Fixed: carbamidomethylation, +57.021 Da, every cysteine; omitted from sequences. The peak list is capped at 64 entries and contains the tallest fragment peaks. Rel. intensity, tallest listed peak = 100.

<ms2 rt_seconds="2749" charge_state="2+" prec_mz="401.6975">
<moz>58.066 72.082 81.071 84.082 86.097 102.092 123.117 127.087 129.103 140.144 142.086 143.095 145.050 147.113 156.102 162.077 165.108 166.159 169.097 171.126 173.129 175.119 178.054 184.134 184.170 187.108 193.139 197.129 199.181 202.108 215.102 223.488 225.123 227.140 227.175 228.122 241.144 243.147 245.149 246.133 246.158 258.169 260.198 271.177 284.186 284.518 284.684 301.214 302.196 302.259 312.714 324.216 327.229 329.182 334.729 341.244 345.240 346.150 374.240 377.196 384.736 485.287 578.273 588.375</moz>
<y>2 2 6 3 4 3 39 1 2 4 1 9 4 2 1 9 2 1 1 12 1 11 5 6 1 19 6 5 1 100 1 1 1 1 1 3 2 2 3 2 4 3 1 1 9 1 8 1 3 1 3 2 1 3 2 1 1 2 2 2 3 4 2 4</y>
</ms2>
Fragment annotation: 175.119 is y1 +R | 246.158 is y2 +A | 377.196 is y3 +M | 578.273 is y5 +SN | 225.123 is b2 +[Gln->pyro-Glu]-QL | 197.129 is a2 | 86.097 is imm L/I
Hits:
1) [Gln->pyro-Glu]-QLSNMAR (high)
Formula: C32H55N11O11S | Intensity explained: 8% | Protein: PDZ domain-containing protein (Esi_0082_0088, D8LTE7) | Neutral mass: 801.380 Da | Residues whose order the peaks leave open: Q1-L2, S3-N4

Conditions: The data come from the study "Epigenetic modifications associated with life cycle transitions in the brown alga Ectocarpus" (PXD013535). organism=Ectocarpus siliculosus. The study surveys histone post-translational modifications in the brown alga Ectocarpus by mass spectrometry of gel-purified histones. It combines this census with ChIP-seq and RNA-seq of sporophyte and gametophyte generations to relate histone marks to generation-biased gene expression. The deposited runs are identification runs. Sample conditions: strain: Ec32; material: histones from isolated nuclei; extract: acid-extracted histones, SDS-PAGE gel band, protease digest. The enzyme used for digestion was trypsin. Note that the data were acquired on Q Exactive HF-X with HCD fragmentation.